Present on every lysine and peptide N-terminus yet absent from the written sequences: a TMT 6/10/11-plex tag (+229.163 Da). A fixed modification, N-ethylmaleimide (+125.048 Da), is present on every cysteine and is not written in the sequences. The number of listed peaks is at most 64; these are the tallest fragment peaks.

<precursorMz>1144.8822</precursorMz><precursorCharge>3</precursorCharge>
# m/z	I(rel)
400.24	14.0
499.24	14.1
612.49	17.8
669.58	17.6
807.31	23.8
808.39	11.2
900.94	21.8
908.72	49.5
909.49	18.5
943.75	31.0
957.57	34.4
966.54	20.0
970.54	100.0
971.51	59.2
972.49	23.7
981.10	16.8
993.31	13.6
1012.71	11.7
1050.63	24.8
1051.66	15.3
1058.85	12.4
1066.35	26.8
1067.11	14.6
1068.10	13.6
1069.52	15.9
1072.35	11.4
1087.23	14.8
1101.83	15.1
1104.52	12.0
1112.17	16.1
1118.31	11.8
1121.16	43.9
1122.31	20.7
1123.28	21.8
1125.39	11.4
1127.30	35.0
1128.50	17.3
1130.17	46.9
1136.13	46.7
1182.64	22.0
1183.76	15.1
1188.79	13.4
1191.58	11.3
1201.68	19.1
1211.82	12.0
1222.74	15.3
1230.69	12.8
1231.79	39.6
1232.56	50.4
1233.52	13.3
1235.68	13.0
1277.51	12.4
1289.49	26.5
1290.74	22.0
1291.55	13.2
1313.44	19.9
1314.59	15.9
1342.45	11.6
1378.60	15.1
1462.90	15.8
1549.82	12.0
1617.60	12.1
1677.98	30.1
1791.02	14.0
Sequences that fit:
- ALEDAQ[Deamidated]IPYSAVEQACVGYVYGDSTSGQR (35%)
- ALEDAQIPYSAVEQ[Deamidated]ACVGYVYGDSTSGQR (25%)
- ALEDAQIPYSAVEQACVGYVYGDSTSGQ[Deamidated]R (10%)
The peaks do not settle the modification site.
Peak labels, assuming the first: 807.31: y8, 808.39: y8 M+1, 908.72: y16++, 970.54: y9, 1050.63: b8-H2O, 1051.66: b8-H2O M+1, 1069.52: y10, 1101.83: y20++, 1182.64: b19++, 1231.79: y22++ or b9, 1232.56: y11, 1233.52: y11 M+1, 1289.49: y12, 1290.74: a10, 1342.45: b22++

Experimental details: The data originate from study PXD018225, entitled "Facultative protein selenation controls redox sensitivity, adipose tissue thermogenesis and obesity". Sampled organism(s): Mus musculus. Proteins were subjected to digestion with trypsin. Acquisition: CID on LTQ Orbitrap Velos. Fragment masses are of low resolution, good to about 0.5 m/z.